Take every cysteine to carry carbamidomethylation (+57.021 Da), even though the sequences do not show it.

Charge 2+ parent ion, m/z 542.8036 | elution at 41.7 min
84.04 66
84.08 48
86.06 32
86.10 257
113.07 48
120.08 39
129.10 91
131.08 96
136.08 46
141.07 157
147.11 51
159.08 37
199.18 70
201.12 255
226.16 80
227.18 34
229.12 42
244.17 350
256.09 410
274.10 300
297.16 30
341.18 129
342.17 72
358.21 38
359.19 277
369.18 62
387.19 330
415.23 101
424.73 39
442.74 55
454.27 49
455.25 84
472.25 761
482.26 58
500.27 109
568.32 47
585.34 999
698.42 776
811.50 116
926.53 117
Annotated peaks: 147.11 [y1 +K] | 244.17 [y2 +P] | 358.21 [y3 +N] | 415.23 [y4 +G] | 472.25 [y5 +G] | 585.34 [y6 +L] | 698.42 [y7 +I] | 811.50 [y8 +I] | 926.53 [y9 +D] | 159.08 [b2 +GT] | 274.10 [b3 +D] | 387.19 [b4 +I] | 500.27 [b5 +I] | 129.10 [y1-18] | 226.16 [y2-18] | 341.18 [y3-17] | 141.07 [b2-18] | 256.09 [b3-18] | 369.18 [b4-18] | 482.26 [b5-18] | 131.08 [a2] | 359.19 [a4] | 199.18 [int II-28] | 201.12 [int DI-28] | 227.18 [int II] | 229.12 [int DI] | 84.08 [imm(K-17)] | 86.10 [imm(L/I)]
Top hit: GTDIILGGNPK [0.99]
Modifications: none; Chemical formula: C47H81N13O16; Calculated monoisotopic mass: 1083.5924 Da; Precursor error: +0.2 ppm; Share of listed intensity explained: 91%; Cleavages seen: 9 of 10; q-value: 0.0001; Source protein: Protein translocase subunit SecA (KIW84_052581, A0A9D5AFF7); Protein positions: 603-613; Observed mass: 1083.593 Da

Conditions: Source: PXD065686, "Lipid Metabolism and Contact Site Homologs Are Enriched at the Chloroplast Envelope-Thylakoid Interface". The biological source of the sample is Lathyrus oleraceus. Sample conditions: material: chloroplast membrane fraction; extract: sucrose gradient membrane fraction, in-gel tryptic digest. The digesting enzyme was trypsin. Spectra were acquired on Orbitrap Eclipse.